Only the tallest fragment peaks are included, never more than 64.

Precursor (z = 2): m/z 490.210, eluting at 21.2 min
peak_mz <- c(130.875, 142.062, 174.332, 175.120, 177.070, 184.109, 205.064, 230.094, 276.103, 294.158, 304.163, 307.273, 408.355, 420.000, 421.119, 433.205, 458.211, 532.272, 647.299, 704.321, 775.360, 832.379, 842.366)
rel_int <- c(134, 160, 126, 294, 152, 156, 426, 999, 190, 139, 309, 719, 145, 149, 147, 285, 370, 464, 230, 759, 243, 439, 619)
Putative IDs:
#1 M[Oxidation]GAGDVEER	almost certain
Elemental formula: C37H62N12O17S | Calculated mass: 978.4077 Da | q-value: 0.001 | Order not shown by the fragments: none
Ion assignments: [(175.120, "y1"), (177.070, "a2"), (205.064, "b2"), (276.103, "b3"), (304.163, "y2"), (433.205, "y3"), (458.211, "precursor-CH4SO^2"), (532.272, "y4"), (647.299, "y5"), (704.321, "y6"), (775.360, "y7"), (832.379, "y8")]

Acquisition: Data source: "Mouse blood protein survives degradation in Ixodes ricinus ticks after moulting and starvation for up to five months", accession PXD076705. Material from Ixodes ricinus was analysed. Conditions of this sample: material: whole tick protein extract (pooled ticks). The peptides come from proteins digested with trypsin. Precursors were fragmented using HCD; instrument: Q Exactive HF.